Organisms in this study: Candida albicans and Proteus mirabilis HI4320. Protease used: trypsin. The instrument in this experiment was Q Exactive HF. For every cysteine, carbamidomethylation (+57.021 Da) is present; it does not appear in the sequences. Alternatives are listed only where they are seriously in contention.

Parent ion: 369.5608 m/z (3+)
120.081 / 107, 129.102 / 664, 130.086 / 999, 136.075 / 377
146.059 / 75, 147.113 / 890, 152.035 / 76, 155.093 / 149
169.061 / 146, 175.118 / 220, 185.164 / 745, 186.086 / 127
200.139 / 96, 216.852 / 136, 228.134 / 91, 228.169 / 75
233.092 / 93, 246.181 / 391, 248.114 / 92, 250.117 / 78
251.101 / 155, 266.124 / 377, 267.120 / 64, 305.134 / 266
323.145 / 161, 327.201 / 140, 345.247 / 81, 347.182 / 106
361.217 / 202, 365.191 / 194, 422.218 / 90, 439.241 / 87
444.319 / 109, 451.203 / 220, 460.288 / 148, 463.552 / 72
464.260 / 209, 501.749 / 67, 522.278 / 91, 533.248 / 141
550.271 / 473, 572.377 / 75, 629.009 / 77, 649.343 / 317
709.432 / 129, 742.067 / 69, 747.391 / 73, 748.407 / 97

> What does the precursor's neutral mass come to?
1105.661 Da; that is (m/z − 1.00728) times 3.

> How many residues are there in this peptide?
Residue count: 10.

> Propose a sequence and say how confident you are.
{"LVGQHQVVVK": 0.99}

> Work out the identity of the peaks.
147.113 -> y1, 246.181 -> y2, 345.247 -> y3, 444.319 -> y4, 572.377 -> y5, 709.432 -> y6, 129.102 -> y1-H2O, 130.086 -> y1-NH3, 228.169 -> y2-H2O, 439.241 -> y8-NH3++, 185.164 -> a2, 323.145 -> internal GQH, 327.201 -> internal QVV, 365.191 -> internal HQV, 451.203 -> internal GQHQ, 464.260 -> internal HQVV

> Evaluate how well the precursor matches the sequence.
Using the theoretical m/z of 369.5609, one obtains an error of -0.2 ppm.

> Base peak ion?
The peak at m/z 130.086 belongs to y1-NH3, i.e. the last residue (K), charge 1+ after loss of ammonia.

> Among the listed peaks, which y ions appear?
y1, y2, y3, y4, y5 and y6.

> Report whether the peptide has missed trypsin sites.
No.